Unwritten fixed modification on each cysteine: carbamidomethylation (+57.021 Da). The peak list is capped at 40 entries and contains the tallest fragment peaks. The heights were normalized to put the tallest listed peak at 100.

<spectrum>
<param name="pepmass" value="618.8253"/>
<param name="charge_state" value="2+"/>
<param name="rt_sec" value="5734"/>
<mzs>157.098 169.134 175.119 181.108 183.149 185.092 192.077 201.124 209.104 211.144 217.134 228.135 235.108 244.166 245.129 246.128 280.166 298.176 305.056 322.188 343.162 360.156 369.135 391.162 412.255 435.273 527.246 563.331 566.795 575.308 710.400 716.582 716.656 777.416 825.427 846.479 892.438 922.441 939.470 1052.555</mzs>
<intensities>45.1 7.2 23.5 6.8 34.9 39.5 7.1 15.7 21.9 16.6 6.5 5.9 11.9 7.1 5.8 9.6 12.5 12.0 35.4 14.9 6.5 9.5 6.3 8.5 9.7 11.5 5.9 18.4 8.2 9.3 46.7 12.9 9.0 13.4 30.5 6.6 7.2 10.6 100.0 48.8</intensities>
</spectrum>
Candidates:
* SPLNDFQLFR, confident, 99%
Calculated monoisotopic mass: 1235.6299 Da
Share of listed intensity explained: 71%
Bond coverage: 9 of 9
From protein: Hepatocyte growth factor-like protein (Mst1, P26928)
Organism: Mus musculus
Ions assigned:
- 175.119: y1 +R
- 322.188: y2 +F
- 435.273: y3 +L
- 563.331: y4 +Q
- 710.400: y5 +F
- 825.427: y6 +D
- 939.470: y7 +N
- 1052.555: y8 +L
- 575.308: y9++ +P
- 185.092: b2 +SP
- 298.176: b3 +L
- 527.246: b5 +ND
- 922.441: y7-NH3
- 566.795: y9-NH3++
- 280.166: b3-H2O
- 157.098: a2
- 183.149: internal PL-CO
- 211.144: internal PL
- 228.135: internal LN
- 343.162: internal LND
- 391.162: internal DFQ

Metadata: Organism of origin: Mus musculus. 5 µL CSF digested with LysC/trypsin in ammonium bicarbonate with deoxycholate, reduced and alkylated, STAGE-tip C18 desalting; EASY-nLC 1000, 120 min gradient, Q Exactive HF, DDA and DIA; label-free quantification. The sample: material: cerebrospinal fluid. Proteins were subjected to digestion with trypsin. Fragmentation by HCD; spectra measured on Q Exactive HF.